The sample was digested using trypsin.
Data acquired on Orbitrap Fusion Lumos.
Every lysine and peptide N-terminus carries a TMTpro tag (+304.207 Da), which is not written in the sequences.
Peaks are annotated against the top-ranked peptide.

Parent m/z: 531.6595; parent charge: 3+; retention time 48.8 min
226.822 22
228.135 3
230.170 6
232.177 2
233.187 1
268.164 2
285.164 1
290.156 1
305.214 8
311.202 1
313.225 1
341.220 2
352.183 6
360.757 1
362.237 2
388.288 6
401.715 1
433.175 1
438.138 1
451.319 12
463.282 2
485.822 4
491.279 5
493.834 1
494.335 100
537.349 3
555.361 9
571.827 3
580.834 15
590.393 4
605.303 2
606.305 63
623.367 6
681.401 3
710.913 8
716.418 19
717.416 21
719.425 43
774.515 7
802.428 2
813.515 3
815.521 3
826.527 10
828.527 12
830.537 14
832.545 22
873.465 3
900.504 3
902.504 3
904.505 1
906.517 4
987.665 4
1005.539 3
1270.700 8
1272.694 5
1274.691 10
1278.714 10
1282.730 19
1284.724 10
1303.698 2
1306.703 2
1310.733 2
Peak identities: 451.319 y1 +K, 360.757 y3++ +IR, 987.665 y6 +PVA, 494.335 y6++, 362.237 b1 +G, 491.279 b2 +E, 606.305 b3 +D, 802.428 b5 +PV, 873.465 b6 +A, 571.827 b8++ +IR, 590.393 y2-NH3, 774.515 y4-NH3, 485.822 y6-NH3++, 463.282 a2, 268.164 internal PVA, 537.349 internal PVAIR, 305.214 intact tag
First choice: GEDPVAIRK
Reliability: 0.98
Calculated monoisotopic mass: 1591.9543 Da; Intensity explained: 41%; Bonds covered: 6 of 8; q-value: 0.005; Observed mass: 1591.957 Da